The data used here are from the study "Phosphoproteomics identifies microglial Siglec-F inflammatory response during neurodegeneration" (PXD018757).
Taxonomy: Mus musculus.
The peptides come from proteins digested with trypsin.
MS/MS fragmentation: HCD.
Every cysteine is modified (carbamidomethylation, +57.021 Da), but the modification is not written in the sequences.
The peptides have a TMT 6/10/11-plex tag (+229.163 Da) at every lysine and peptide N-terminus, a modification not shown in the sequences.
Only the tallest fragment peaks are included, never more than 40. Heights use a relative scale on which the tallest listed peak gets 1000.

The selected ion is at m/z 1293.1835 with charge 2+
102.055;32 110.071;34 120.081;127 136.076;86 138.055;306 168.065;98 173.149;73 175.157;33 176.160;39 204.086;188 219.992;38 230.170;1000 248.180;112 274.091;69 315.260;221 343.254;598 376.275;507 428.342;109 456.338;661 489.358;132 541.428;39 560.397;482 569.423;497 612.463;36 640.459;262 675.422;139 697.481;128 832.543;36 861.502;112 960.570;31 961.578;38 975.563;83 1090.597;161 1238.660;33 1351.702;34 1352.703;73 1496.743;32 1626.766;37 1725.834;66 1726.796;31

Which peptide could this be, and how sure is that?
LLLAGYDDFNCNVWDALK
Est. probability: 99%

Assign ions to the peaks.
immonium F (120.081) | immonium Y (136.076) | cleaved tag (230.170) | a_1 (315.260) | b_1 (343.254) | y_1 (376.275) | a_2 (428.342) | b_2 (456.338) | y_2 (489.358) | a_3 (541.428) | y_3 (560.397) | b_3 (569.423) | a_4 (612.463) | b_4 (640.459) | y_4 (675.422) | b_5 (697.481) | y_5 (861.502) | y_6 (960.570) | b_7 (975.563) | b_8 (1090.597) | b_10 (1351.702)

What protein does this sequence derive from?
Guanine nucleotide-binding protein G(I)/G(S)/G(T) subunit beta-1 (Gnb1, P62874), residues 284 to 301.

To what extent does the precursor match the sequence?
The calculated m/z comes out at 1293.1773, for an error of +4.8 ppm.

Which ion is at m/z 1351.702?
m/z: 1351.702 | Ion: b_10 | Description: the first 10 residues (LLLAGYDDFN), charge 1+

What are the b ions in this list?
b1, b2, b3, b4, b5, b7, b8 and b10.